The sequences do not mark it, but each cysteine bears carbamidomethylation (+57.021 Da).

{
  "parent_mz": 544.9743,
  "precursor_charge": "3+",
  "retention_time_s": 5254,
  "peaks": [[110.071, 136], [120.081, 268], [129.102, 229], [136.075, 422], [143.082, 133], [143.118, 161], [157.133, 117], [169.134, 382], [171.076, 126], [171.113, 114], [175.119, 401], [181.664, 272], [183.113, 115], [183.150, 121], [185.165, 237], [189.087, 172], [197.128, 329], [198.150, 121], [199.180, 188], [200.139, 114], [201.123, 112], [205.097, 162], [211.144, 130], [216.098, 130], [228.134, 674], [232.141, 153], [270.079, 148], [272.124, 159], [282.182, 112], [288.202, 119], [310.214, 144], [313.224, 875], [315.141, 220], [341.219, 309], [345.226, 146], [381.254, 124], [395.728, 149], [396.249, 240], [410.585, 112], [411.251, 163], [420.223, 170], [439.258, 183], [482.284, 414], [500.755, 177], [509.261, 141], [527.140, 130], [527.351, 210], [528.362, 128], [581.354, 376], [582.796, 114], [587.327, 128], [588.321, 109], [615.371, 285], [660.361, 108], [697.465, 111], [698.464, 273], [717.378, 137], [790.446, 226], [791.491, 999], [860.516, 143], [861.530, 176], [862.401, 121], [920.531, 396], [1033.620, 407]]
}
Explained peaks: 110.071 is immonium H | 171.076 is b2-H2O | 175.119 is y1 | 189.087 is b2 | 272.124 is b3-H2O | 310.214 is internal PVL | 396.249 is y7 2+ | 411.251 is y3 | 439.258 is internal PVLE | 482.284 is y4 | 581.354 is y5 | 615.371 is y11 2+ | 791.491 is y7 | 920.531 is y8 | 1033.620 is y9
First choice: STTNPVLEPLVAVHR
Est. probability: 0.99
Modifications: none | Molecular formula: C72H121N21O22 | Calculated monoisotopic mass: 1631.8995 Da | Error: +1.0 ppm | Taxon: Mycobacterium tuberculosis | Measured neutral mass: 1631.901 Da | Order taken from the database: S1-T2, T3-N4, P5-V6, P9-L10, V13-H14

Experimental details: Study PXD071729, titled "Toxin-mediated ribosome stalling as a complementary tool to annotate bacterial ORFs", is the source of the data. Species: Mycobacterium tuberculosis H37Rv. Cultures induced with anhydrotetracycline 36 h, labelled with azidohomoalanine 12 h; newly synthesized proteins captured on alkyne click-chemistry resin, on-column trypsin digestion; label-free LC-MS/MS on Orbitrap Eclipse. Digestion was done with trypsin. The mass spectrometer was Orbitrap Eclipse.